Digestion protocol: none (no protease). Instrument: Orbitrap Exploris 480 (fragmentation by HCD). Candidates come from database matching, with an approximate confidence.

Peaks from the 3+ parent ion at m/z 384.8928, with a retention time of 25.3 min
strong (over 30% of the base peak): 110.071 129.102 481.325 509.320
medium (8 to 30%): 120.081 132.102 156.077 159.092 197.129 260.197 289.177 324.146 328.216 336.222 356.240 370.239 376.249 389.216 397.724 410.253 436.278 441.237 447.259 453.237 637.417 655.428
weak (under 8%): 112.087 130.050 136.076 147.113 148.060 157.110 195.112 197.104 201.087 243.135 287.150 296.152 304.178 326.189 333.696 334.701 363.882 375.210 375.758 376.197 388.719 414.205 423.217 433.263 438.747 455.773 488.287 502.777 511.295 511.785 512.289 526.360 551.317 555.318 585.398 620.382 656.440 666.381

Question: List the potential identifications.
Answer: FRHPKQVQL
Chance of being right: 99%
Other candidates: none

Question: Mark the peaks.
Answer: y1 +L (132.102); b2 +FR (304.178); b3 +H (441.237); b5 +PK (666.381); b5++ (333.696); b6++ +Q (397.724); b7++ +V (447.259); b8++ +Q (511.295); y2-NH3 (243.135); b2-NH3 (287.150); b6-H2O++ (388.719); b6-NH3++ (389.216); b7-NH3++ (438.747); b8-NH3++ (502.777); Imm-H (110.071); Imm-R-NH3 (112.087); Imm-F (120.081)

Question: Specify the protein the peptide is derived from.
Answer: tRNA-uridine aminocarboxypropyltransferase 2 (DTWD2, Q8NBA8, Homo sapiens), residues 194 to 202.

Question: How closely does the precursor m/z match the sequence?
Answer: The error is +0.2 ppm, given a calculated m/z of 384.8927.

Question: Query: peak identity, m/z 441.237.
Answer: The ion at m/z 441.237 is b3, corresponding to the first 3 residues (FRH), charge 1+.